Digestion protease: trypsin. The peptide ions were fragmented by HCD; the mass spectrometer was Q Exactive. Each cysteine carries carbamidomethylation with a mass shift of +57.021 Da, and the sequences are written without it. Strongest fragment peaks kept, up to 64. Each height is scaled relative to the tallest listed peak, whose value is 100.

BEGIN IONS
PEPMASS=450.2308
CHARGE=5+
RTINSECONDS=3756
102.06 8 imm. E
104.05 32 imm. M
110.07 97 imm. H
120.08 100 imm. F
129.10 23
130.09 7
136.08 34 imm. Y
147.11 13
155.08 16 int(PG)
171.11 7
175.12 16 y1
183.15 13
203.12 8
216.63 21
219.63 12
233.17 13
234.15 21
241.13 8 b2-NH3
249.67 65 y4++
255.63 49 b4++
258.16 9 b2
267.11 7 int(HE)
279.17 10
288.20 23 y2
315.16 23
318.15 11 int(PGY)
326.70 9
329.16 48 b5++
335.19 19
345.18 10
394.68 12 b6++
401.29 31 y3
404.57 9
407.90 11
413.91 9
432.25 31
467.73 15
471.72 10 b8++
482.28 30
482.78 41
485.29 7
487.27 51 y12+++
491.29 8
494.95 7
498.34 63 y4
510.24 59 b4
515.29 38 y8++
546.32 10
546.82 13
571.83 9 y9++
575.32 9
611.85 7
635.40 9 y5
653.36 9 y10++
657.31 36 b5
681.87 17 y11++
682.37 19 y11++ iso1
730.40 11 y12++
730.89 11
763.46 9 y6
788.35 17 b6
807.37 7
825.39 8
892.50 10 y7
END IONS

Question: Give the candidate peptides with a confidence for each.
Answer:
#1 TRHDFMPGYLHEQHPLLR - 0.99

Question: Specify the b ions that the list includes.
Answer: b2, b4, b5, b6 and b8.